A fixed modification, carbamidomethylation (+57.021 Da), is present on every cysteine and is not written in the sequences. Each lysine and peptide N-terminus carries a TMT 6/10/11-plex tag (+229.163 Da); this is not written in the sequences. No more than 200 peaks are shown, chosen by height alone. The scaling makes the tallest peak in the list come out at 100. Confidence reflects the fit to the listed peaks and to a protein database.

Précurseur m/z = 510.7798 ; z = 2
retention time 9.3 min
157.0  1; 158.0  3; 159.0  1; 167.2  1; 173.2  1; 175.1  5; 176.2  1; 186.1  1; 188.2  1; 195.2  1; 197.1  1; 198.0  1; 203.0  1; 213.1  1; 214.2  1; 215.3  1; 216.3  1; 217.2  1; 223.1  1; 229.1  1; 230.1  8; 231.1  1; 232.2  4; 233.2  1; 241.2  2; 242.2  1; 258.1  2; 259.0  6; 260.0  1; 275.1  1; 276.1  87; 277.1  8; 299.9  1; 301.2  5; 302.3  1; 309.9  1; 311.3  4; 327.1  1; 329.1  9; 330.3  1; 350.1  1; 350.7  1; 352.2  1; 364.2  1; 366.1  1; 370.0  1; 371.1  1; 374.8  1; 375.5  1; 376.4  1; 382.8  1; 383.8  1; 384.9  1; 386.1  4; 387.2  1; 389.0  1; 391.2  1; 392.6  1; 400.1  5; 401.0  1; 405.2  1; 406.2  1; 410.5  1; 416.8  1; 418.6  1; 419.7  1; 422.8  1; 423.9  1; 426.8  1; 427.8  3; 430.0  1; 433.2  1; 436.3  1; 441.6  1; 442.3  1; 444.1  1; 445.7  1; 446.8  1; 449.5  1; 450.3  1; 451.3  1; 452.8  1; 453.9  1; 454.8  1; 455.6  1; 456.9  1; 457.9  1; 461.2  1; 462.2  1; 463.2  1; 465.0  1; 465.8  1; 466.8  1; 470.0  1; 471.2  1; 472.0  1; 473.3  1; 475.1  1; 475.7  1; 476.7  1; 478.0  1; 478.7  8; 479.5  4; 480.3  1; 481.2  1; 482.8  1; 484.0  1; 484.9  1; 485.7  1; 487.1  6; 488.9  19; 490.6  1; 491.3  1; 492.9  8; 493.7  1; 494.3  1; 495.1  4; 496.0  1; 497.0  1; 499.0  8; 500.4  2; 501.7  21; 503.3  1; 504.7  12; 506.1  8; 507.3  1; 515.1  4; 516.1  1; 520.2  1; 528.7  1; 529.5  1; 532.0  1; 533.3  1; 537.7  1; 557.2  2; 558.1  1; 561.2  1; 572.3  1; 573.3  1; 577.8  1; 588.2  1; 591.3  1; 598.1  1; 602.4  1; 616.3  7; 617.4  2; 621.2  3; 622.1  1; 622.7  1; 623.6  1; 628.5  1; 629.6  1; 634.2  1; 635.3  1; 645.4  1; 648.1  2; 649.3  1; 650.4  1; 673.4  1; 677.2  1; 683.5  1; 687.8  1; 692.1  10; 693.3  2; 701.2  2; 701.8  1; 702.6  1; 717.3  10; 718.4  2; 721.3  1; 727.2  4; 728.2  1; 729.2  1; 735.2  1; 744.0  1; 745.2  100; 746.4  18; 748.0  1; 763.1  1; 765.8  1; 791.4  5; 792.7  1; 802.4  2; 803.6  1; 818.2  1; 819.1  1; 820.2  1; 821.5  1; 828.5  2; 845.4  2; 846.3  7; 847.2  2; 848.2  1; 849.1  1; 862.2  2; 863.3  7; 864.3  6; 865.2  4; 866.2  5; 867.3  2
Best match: VGETETR
Reliability: confident, 98%
Could also be: -
Mods: only the fixed ones
Monoisotopic mass: 1019.5450 Da
Precursor error: +0.0 ppm
Share of listed intensity explained: 58%
Labelled peaks: y1-NH3 (158.0), y1 (175.1), y2-H2O (258.1), y2-NH3 (259.0), y2 (276.1), a1 (301.2), b1 (329.1), b2 (386.1), b2 13C (387.2), a3 (487.1), p-H2O(2+) (501.7), y4 (506.1), b3 (515.1), b3 13C (516.1), b4 (616.3), b4 13C (617.4), y6 (692.1), a5 (717.3), b5 (745.2), b5 13C (746.4), b6 (846.3), b6 13C (847.2)

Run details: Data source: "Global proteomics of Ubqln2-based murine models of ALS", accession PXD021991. Species in the dataset: Homo sapiens and Mus musculus. Conditions of this sample: material: hippocampus; tmt channels: Ubqln2 knockout and wild type littermates mixed; method: TMT10-plex SPS-MS3, Orbitrap Fusion; fraction: 6. Enzymatic digestion was performed using trypsin. Fragmentation = CID. MS2 resolution: low (0.5 m/z tolerance).